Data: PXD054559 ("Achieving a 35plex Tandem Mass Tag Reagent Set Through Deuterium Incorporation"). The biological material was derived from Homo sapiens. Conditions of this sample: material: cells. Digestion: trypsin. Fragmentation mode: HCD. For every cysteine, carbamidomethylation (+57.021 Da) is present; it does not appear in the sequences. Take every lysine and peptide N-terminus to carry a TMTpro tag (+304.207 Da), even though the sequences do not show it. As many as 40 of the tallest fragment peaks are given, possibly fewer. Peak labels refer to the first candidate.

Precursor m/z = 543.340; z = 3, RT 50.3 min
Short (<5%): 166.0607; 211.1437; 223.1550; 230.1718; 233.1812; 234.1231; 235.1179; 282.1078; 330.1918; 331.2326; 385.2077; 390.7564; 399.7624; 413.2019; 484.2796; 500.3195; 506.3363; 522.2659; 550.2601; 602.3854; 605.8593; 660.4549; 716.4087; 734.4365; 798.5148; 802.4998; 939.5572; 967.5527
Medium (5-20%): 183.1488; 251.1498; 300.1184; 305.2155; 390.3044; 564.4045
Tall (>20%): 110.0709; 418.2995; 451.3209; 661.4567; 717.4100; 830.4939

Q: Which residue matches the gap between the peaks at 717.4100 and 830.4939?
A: The gap is 113.0839, which matches leucine or isoleucine (L/I), residue mass 113.0841.

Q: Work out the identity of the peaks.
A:
451.3209 y1+
564.4045 y2+
661.4567 y3+
331.2326 y3++
798.5148 y4+
399.7624 y4++
605.8593 y8++
418.2995 b1+
602.3854 b3+
717.4100 b4+
830.4939 b5+
967.5527 b6+
484.2796 b6++
390.3044 a1+
802.4998 a5+
939.5572 a6+
183.1488 PI-CO internal
211.1437 PI internal
223.1550 LH-CO internal
235.1179 HP internal
251.1498 LH internal
282.1078 PSD-H2O internal
300.1184 PSD internal
413.2019 PSDL internal
550.2601 PSDLH internal
110.0709 immonium H
305.2155 tag ion

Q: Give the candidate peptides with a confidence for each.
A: LPSDLHPIK (99%)

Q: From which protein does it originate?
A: DNA-directed RNA polymerase II subunit RPB1 (POLR2A, P24928), residues 1000 to 1008.

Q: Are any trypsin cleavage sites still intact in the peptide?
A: The peptide contains none.